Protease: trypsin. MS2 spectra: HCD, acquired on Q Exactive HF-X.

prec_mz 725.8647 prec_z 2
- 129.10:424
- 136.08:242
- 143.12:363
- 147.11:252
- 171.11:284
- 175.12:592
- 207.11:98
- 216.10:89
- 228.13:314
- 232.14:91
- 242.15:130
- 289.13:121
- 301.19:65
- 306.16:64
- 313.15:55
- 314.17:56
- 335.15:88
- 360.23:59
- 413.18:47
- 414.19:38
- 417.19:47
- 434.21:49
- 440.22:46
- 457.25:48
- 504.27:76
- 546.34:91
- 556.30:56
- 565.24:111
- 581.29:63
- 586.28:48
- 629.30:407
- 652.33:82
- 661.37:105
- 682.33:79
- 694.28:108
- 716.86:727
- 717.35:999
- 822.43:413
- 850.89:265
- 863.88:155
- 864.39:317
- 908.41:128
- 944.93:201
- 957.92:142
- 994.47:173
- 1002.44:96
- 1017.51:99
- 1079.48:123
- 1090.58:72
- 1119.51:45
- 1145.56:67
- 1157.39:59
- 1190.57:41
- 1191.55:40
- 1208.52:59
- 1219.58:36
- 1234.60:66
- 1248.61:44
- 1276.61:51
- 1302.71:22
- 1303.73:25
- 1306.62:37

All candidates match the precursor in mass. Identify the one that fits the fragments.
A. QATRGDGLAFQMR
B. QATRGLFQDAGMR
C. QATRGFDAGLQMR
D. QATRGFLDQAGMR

A, i.e. QATRGDGLAFQMR. Matched b and y ion counts: 12 for A, 8 for B, 8 for C and 8 for D.

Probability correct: 0.99
Annotated peaks:
  143.12 int. GL-28
  171.11 int. GL
  175.12 y1
  242.15 int. GLA
  289.13 y2-17
  306.16 y2
  335.15 b7-17(2+)
  417.19 y3-17
  434.21 y3
  440.22 b4-17
  457.25 b4
  581.29 y4
  629.30 b6
  652.33 y5
  716.86 precursor-18(2+)
  717.35 precursor-17(2+)
  822.43 y7
  994.47 y9
  1017.51 b10
  1145.56 b11
  1234.60 y11-17
  1248.61 a12
  1276.61 b12